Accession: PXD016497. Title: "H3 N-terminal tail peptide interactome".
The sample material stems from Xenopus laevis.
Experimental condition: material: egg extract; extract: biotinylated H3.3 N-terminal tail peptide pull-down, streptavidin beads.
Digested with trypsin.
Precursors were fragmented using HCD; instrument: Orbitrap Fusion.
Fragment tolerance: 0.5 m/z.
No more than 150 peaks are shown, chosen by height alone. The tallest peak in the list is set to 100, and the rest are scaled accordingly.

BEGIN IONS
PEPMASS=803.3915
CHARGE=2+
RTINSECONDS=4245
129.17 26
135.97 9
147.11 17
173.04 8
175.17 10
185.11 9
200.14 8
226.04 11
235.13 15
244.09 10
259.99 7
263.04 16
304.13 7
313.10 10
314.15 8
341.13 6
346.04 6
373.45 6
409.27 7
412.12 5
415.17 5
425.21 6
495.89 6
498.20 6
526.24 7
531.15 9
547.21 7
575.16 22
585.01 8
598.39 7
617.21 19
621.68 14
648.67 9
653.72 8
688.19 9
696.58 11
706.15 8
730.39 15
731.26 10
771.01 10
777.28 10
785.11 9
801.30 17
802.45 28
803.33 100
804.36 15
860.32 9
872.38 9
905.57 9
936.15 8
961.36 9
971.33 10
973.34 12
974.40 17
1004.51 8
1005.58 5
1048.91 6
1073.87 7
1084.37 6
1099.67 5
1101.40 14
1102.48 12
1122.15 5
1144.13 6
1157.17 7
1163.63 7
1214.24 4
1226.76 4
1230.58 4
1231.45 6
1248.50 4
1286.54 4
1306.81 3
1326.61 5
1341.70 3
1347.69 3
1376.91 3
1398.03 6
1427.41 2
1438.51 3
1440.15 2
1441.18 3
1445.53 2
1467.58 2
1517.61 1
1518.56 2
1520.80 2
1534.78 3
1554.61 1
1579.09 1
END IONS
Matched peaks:
y1 175.17
y2 304.13
y5 617.21
y6 730.39
y7 801.30
y8 872.38
y9 973.34
y10 1101.40
y11 1230.58
b2 263.04
y3-H2O 415.17
y10-NH3 1084.37
y12-NH3 1326.61
a2 235.13
y10 13C 1102.48
Possible identities:
- DFIEQTAALSPEER, high, 99%
Modifications: none; Elemental formula: C69H108N18O26; Error: +0.1 ppm; Share of listed intensity explained: 20%; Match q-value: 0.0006; Source protein: Ubiquitin carboxyl-terminal hydrolase (uchl1.L, A0A1L8HTQ5); Organism: Xenopus laevis; Precursor neutral mass: 1604.768 Da